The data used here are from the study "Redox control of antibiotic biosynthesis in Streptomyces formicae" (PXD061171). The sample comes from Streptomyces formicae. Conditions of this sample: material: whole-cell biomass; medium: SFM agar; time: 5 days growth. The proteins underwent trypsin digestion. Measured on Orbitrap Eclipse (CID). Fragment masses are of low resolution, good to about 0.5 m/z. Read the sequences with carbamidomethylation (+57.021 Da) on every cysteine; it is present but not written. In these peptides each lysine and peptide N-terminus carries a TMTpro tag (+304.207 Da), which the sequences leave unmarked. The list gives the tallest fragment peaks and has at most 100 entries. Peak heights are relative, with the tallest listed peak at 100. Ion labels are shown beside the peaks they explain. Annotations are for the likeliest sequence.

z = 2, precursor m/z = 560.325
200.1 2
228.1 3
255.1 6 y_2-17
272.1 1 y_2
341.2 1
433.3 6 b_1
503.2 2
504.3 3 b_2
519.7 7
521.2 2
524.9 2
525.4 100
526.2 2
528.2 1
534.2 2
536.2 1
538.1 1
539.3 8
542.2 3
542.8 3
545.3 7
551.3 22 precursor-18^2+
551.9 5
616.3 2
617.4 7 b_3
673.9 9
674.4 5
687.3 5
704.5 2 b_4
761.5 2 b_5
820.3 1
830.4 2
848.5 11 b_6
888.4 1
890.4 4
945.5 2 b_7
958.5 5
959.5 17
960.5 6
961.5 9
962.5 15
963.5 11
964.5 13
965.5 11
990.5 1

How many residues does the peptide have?
The peptide is 8 residues long.

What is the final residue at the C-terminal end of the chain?
Arginine, symbol R.

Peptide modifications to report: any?
None to report.

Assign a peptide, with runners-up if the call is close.
QALSGSPR
ID confidence: high
Alternatives: -

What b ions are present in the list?
b1, b2, b3, b4, b5, b6 and b7.

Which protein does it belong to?
Ribose operon repressor (KY5_2243, A0A291Q6A6), residues 318 to 325.

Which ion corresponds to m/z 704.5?
m/z 704.5, ion b_4, the first 4 residues (QALS), charge 1+.